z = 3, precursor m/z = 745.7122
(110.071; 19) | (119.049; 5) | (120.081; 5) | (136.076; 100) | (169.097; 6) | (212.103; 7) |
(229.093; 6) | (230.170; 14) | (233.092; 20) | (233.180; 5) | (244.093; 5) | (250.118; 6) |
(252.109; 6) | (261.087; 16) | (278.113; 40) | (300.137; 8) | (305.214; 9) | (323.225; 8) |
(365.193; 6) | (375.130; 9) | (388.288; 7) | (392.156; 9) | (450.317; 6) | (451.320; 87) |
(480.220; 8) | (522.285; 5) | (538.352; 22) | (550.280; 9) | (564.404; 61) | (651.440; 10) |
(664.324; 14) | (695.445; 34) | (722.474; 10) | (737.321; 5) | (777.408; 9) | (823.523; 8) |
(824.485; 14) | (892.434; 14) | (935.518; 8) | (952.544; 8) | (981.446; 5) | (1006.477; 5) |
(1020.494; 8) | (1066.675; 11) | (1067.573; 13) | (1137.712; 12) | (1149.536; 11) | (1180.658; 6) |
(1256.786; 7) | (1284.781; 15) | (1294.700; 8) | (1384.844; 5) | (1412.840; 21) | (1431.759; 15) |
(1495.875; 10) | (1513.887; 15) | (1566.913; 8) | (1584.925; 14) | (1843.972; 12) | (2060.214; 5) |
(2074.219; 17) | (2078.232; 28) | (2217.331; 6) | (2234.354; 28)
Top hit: YNNPAMLHNIDQEMLK(+304.21)
How sure: 0.99
Modified residues: a TMTpro tag on K16
Calculated mass: 2234.1148 Da
Error: -0.0 ppm
Share of listed intensity explained: 59%
Bonds covered: 11 of 15
Organism: Rattus norvegicus
Precursor neutral mass: 2234.115 Da
Peak assignments:
451.32 y1 +K(+304.21)
564.40 y2 +L
695.45 y3 +M
824.49 y4 +E
952.54 y5 +Q
1067.57 y6 +D
1180.66 y7 +I
1294.70 y8 +N
1431.76 y9 +H
1843.97 y13
278.11 b2 +YN
392.16 b3 +N
935.52 y5-NH3
261.09 b2-NH3
375.13 b3-NH3
250.12 a2
169.10 int PA
212.10 int NP
229.09 int NN
244.09 int DQ
252.11 int HN
300.14 int PAM
365.19 int LHN
480.22 int HNID
550.28 int PAMLH
664.32 int PAMLHN
110.07 H immonium
136.08 Y immonium
305.21 cleaved tag

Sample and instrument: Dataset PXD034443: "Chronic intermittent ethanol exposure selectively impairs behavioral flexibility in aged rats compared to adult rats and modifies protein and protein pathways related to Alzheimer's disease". Organism: Rattus norvegicus. Sample details: material: hippocampus; time: young adult (8 weeks old at start); tmt mix: ethanol gavage and water gavage rats; fraction: 17. Enzyme: trypsin. Instrument: Q Exactive HF.